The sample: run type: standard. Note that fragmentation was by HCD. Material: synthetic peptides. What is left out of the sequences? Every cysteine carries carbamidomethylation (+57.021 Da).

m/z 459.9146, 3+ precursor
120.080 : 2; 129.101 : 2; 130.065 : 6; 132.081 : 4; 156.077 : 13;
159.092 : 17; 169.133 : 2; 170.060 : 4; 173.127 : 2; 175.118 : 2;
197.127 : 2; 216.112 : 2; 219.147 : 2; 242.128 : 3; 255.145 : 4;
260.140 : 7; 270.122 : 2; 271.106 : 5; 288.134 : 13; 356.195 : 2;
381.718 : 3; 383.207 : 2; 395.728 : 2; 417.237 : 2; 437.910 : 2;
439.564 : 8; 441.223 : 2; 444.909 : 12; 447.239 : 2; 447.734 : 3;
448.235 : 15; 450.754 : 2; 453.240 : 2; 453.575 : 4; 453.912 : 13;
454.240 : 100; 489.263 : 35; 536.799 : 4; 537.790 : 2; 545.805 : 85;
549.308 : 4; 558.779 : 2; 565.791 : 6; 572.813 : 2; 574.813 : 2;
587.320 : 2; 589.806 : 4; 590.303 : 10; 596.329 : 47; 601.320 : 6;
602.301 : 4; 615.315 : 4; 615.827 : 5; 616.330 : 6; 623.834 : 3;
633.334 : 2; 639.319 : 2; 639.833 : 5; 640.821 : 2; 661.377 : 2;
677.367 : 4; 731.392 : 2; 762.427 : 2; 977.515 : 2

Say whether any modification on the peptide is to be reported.
Negative.

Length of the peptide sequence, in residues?
12 amino acid residues.

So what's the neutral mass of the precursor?
It comes to 1376.722 Da, via (m/z − 1.00728) × 3.

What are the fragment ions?
y1 +R at 175.118, y5 at 661.377, y6 +T at 762.427, y6(2+) at 381.718, y7(2+) +A at 417.237, y9 +GS at 977.515, y9(2+) at 489.263, y10(2+) +L at 545.805, y11(2+) +T at 596.329, b2 +WT at 288.134, y10-H2O(2+) at 536.799, y11-H2O(2+) at 587.320, b2-H2O at 270.122, b3-H2O at 383.207, a2 at 260.140, precursor-H2O(3+) at 453.912, precursor-NH3(3+) at 454.240, imm. W at 159.092

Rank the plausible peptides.
WTLGSATCKVVR (near certain, 99%)

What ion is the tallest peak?
Peak m/z 454.240 -> precursor-NH3(3+): the whole peptide after loss of ammonia.

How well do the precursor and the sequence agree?
Since the calculated m/z is 459.9151, the error works out to -1.1 ppm.

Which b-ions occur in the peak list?
b2.

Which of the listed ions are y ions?
y1, y5, y6, y7, y9, y10 and y11.